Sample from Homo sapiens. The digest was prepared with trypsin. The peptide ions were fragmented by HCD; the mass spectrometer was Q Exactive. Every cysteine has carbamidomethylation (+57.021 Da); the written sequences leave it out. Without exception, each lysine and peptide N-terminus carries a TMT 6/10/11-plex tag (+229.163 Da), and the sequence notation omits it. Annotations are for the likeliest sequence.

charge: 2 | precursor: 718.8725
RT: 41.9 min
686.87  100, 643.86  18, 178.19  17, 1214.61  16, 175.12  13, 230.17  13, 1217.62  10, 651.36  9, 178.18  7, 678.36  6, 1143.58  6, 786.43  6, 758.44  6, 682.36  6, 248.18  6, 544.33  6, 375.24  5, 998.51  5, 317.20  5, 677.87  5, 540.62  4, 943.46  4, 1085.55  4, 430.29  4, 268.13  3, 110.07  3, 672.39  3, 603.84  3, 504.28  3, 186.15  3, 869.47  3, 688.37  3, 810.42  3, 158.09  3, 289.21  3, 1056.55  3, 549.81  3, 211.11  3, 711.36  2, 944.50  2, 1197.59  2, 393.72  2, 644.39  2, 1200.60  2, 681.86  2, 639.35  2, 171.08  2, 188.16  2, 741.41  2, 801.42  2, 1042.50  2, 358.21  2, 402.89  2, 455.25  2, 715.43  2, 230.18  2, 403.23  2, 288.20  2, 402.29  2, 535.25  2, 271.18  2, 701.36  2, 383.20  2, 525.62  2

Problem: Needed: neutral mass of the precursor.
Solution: Neutral mass: 1435.730 Da; formula: (m/z − 1.00728) × 2.

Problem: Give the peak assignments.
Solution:
686.87,prec-64^2+
175.12,y1
230.17,intact tag
786.43,b5
758.44,a5
544.33,b3
375.24,y3
998.51,b7-64
317.20,b1
943.46,y8-64
1085.55,b8-64
430.29,b2
672.39,b4
504.28,y4
869.47,b6-64
158.09,y1-17
289.21,a1
1056.55,y9-64
644.39,a4
358.21,y3-17
288.20,y2
402.29,a2
271.18,y2-17
701.36,y6-64

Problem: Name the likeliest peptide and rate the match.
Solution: SLNQNM(+15.99)ESLR, 99%

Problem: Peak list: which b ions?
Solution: b1, b2, b3, b4 and b5.

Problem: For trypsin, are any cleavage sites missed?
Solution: No missed cleavages.

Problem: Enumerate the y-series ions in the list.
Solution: y1, y2, y3 and y4.